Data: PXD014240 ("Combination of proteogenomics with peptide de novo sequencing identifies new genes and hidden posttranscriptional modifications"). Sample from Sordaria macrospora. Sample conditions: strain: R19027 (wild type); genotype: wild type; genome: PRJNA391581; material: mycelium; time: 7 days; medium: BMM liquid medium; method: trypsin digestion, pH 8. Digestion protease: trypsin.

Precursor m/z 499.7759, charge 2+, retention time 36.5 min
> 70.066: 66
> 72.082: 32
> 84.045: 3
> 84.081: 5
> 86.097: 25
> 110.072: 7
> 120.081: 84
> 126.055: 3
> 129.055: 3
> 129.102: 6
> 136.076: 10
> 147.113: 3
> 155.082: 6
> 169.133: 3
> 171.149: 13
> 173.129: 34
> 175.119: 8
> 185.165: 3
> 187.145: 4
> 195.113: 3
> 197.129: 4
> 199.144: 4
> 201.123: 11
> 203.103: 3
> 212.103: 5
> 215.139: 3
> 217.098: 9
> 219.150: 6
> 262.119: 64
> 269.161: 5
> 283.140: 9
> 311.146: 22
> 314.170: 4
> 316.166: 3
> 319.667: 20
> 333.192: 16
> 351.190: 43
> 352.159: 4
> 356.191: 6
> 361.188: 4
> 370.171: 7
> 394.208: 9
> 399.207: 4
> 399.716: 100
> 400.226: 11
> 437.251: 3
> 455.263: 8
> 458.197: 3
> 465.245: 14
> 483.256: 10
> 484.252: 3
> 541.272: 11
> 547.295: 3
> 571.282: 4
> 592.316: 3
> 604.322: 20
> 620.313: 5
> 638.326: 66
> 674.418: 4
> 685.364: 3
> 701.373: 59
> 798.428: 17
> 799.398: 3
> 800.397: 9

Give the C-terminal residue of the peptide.
That is arginine (R).

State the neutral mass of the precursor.
997.537 Da, calculated as (m/z − 1.00728) × 2.

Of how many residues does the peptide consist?
The peptide is 9 residues long.

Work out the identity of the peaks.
{"175.119": "y1", "400.226": "y3", "547.295": "y4", "604.322": "y5", "701.373": "y6", "351.190": "y6^2", "798.428": "y7", "399.716": "y7^2", "201.123": "b2", "173.129": "a2", "155.082": "internal PG", "195.113": "internal PP", "70.066": "imm(P)", "84.045": "imm(Q-NH3)", "86.097": "imm(L/I)", "120.081": "imm(F)"}

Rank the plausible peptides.
SLPPGFPQR, almost certain

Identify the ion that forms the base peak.
Assignment for m/z 399.716: y7^2, i.e. the last 7 residues (PPGFPQR), charge 2+.

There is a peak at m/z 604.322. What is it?
What appears at m/z 604.322 is y5, namely the last 5 residues (GFPQR), charge 1+.